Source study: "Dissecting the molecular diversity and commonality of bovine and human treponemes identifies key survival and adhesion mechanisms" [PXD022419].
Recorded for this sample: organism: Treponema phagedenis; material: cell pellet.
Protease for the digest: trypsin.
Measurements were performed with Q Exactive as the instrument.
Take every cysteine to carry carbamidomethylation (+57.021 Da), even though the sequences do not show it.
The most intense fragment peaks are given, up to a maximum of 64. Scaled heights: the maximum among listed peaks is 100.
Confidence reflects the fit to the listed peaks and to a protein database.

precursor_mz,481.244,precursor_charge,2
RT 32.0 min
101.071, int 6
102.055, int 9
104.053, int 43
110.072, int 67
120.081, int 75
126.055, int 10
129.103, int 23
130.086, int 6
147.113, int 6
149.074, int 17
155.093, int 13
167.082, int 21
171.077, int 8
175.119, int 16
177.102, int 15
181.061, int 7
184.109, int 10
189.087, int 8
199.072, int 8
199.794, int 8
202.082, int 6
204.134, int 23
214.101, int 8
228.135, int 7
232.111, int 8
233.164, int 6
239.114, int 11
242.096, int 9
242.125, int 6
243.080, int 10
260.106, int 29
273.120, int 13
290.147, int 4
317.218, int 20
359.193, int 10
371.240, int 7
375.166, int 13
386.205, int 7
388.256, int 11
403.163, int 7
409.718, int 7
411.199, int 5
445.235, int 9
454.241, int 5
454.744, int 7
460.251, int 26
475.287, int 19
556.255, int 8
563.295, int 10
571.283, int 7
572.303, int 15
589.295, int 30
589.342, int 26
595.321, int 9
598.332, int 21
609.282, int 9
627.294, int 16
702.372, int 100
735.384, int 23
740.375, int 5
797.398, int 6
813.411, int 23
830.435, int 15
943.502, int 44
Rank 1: MQIEAVDR
Est. probability: 0.99
Molecular formula: C39H68N12O14S | Monoisotopic mass: 960.4699 Da | Matched intensity: 34% | Cleavages seen: 6 of 7 | Neutral mass: 960.473 Da
Assigned peaks: 175.119 y1; 290.147 y2; 460.251 y4; 589.295 y5; 702.372 y6; 830.435 y7; 260.106 b2; 273.120 y2-17; 571.283 y5-18; 813.411 y7-17; 242.096 b2-18; 243.080 b2-17; 232.111 a2; 101.071 Q immonium; 102.055 E immonium; 104.053 M immonium